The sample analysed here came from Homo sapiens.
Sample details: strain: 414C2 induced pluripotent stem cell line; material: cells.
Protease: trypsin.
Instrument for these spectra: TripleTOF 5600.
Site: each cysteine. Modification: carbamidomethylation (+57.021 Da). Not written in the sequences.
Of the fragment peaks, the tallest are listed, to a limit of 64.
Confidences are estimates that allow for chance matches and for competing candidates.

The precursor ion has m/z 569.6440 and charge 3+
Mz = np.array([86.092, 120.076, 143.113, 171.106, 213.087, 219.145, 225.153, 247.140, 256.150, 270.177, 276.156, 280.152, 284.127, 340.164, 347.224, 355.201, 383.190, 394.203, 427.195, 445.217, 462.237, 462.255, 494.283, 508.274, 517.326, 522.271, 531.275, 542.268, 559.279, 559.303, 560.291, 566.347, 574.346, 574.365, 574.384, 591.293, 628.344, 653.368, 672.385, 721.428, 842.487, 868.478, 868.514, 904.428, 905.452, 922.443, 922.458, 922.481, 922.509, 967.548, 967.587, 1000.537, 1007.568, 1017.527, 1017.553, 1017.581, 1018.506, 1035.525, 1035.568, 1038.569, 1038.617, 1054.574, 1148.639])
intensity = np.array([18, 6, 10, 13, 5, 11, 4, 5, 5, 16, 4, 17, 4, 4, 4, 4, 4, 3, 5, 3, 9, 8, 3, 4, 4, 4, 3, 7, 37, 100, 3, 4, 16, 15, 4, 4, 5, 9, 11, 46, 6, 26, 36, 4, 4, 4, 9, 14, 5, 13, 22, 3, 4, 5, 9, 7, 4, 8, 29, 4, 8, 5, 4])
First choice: LLGPNASPDGLIPWTR (confidence 0.90)
Modified residues: none
Elemental formula: C78H123N21O22
Precursor mass error: -2.9 ppm
Bond coverage: 6 of 15
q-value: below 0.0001
Organism: Homo sapiens
Neutral mass: 1705.910 Da
Assignments: y4^2+ = 280.152, GPNA internal = 340.164, y3-NH3 = 445.217, y3 = 462.237, y4-NH3 = 542.268, y4 = 559.303, b7 = 653.368, y5 = 672.385, y7 = 842.487, b10-NH3 = 905.452, b10 = 922.458, b11-H2O = 1017.527, b11-NH3 = 1018.506, y9 = 1054.574, b12 = 1148.639